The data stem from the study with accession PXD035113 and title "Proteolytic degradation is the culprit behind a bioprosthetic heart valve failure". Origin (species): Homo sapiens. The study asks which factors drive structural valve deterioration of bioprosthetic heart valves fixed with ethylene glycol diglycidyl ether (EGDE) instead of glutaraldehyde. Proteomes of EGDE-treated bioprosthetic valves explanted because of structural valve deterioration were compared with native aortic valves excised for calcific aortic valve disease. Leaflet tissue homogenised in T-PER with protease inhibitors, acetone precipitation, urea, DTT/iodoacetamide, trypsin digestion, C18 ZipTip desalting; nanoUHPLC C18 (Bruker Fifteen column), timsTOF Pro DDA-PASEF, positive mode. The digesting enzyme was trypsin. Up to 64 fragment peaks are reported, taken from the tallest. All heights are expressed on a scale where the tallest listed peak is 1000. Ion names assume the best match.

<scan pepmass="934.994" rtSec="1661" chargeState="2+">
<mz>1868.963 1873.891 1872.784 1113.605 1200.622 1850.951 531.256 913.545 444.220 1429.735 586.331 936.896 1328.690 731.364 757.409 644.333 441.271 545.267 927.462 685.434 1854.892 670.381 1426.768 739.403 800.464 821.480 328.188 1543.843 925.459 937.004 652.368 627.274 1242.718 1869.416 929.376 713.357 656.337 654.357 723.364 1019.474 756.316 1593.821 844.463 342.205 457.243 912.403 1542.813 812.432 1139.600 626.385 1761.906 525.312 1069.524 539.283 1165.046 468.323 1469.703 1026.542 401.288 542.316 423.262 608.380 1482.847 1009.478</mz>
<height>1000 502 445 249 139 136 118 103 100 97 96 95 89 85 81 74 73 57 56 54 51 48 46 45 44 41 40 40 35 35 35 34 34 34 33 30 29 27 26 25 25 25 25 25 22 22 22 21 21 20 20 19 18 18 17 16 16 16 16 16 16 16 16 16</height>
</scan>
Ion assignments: 401.288 y3, 627.274 b5, 685.434 y6, 756.316 b6, 800.464 y7, 913.545 y8, 1069.524 b9, 1242.718 y11, 1868.963 parent
Shortlist:
- (cam)-SPEQQETVLDGNLIIR | very low, 35%
Observed mass: 1867.973 Da